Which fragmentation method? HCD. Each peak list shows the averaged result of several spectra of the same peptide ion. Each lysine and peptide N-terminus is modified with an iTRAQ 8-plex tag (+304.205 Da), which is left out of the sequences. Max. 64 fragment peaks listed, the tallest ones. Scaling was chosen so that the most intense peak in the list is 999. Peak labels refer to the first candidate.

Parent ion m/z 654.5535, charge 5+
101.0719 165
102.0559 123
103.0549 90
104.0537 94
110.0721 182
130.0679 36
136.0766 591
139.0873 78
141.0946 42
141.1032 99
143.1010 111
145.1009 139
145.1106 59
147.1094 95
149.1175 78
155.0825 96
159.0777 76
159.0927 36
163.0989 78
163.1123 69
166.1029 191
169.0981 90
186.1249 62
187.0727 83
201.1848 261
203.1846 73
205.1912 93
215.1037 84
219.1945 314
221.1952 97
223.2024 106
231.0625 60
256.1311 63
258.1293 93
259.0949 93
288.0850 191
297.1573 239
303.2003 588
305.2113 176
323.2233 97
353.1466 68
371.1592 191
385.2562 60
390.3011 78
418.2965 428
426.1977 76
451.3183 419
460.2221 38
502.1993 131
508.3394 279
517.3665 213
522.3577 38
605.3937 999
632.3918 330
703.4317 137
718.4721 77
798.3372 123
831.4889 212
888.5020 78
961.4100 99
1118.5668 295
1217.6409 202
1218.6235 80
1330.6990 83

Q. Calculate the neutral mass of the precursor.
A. Applying (m/z − 1.00728) × 5 yields 3267.731 Da.

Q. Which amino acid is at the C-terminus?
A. Lysine, K.

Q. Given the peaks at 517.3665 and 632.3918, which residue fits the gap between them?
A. Spacing 115.0253 -> aspartate (D), residue mass 115.0269.

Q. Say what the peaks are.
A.
y1 +K	451.3183
y2 +G	508.3394
y3 +P	605.3937
y3++	303.2003
y4 +L	718.4721
b1 +I	418.2965
b2 +V	517.3665
b3 +D	632.3918
b4 +A	703.4317
b5 +Q	831.4889
b6 +G	888.5020
b8 +N(deam)D	1118.5668
b9 +V	1217.6409
a1	390.3011
internal PA-CO	141.1032
internal PG	155.0825
internal GT	159.0777
internal PA	169.0981
internal DA	187.0727
internal VD	215.1037
internal N(deam)D	231.0625
internal PGT	256.1311
internal GN(deam)D	288.0850
internal PAQ	297.1573
internal PGTD	371.1592
internal PAQY	460.2221
internal PGTDM	502.1993
imm. Q	101.0719
imm. M	104.0537
imm. Y	136.0766
intact tag	305.2113

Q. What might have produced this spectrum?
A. IVDAQGN(deam)DVLIPGTDMPAQYFLPGK (very strong)

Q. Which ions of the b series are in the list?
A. b1, b2, b3, b4, b5, b6, b8 and b9.

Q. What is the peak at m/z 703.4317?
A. For m/z 703.4317, the assignment is b4: the first 4 residues (IVDA), charge 1+.

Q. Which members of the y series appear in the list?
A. y1, y2, y3 and y4.

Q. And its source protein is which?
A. DNA-directed RNA polymerase subunit beta' (rpoC, P0A8T7), residues 1080 to 1104.